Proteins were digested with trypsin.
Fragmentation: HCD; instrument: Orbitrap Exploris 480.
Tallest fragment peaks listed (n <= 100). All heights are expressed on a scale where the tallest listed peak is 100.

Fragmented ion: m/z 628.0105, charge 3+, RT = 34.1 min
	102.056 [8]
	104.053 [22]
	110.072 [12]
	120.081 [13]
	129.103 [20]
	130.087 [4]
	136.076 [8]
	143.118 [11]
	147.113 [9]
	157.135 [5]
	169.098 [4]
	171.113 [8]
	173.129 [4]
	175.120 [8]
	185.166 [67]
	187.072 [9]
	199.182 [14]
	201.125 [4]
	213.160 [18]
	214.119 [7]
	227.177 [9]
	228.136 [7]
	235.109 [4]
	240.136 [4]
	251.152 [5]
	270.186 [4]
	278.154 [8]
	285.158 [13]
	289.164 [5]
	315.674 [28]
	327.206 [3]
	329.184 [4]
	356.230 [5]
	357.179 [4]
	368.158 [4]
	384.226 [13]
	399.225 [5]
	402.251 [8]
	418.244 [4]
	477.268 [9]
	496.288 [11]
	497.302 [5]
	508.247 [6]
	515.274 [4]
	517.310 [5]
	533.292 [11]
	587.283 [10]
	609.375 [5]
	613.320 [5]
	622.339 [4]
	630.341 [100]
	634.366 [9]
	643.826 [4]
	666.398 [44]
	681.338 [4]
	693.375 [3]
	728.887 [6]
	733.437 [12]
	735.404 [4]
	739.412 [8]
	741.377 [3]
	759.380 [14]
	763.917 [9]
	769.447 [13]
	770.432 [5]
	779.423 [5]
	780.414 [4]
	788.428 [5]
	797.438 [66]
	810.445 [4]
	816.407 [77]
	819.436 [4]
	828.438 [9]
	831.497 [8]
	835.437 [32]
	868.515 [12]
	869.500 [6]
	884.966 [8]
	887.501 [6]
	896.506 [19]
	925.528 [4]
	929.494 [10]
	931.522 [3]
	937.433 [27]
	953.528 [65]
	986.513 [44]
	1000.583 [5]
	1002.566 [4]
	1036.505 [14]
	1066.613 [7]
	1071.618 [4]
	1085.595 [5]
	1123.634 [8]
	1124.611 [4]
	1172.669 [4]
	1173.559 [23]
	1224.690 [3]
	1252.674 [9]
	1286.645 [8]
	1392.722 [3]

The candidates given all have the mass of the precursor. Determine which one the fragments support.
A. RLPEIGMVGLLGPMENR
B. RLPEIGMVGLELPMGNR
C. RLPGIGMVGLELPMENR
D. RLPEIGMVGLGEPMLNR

Choice D, RLPEIGMVGLGEPMLNR. Matches (b and y ions) = 15 for A, 15 for B, 5 for C and 21 for D.

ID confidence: 99%
Peaks accounted for:
175.120: y1
289.164: y2
402.251: y3
533.292: y4
630.341: y5
315.674: y5++
759.380: y6
816.407: y7
929.494: y8
986.513: y9
496.288: b4
609.375: b5
666.398: b6
797.438: b7
399.225: b7++
896.506: b8
953.528: b9
477.268: b9++
1066.613: b10
1123.634: b11
1252.674: b12
613.320: y5-NH3
741.377: y6-H2O
240.136: b4-NH3++
779.423: b7-H2O
780.414: b7-NH3
788.428: b15-H2O++
769.447: a7
868.515: a8
925.528: a9
1224.690: a12
622.339: p-NH3+++
143.118: internal IG-CO
171.113: internal IG
187.072: internal GE
228.136: internal LN
327.206: internal VGLG
357.179: internal GLGE
102.056: E immonium
104.053: M immonium